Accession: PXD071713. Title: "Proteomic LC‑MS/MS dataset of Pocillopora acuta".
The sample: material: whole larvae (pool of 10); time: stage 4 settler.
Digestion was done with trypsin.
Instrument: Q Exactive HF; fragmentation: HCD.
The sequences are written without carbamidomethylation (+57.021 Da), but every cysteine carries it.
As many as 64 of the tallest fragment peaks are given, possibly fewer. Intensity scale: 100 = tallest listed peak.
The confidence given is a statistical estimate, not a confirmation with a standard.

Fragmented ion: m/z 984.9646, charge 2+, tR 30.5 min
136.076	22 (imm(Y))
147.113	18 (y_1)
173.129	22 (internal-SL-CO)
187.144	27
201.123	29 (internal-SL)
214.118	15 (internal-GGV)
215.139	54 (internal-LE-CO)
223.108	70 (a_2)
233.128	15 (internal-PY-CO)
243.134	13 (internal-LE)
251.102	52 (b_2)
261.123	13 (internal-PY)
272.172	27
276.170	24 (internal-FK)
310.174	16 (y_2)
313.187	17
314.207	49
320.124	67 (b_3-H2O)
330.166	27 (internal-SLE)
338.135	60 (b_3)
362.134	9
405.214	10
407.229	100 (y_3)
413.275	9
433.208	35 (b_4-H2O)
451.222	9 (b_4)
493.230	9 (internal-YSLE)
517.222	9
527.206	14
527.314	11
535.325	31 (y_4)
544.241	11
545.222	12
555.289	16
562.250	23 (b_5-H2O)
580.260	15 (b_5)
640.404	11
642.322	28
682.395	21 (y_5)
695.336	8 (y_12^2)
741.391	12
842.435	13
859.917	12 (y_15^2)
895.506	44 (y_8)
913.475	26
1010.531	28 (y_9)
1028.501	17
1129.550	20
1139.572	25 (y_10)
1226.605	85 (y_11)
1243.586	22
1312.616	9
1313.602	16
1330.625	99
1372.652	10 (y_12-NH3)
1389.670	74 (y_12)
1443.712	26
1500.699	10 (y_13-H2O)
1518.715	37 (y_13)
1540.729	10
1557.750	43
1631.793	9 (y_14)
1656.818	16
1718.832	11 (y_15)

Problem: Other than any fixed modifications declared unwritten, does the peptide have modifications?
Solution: No reportable modification.

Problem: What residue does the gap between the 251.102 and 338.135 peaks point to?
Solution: The spacing comes out at 87.033. That corresponds to serine (S), residue mass 87.032.

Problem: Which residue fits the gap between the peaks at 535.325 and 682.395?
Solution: A residue mass of 147.068, that of phenylalanine (F), matches the observed gap of 147.070.

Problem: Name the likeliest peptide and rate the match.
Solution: SYSLEYSEDGGVFKPYK - firm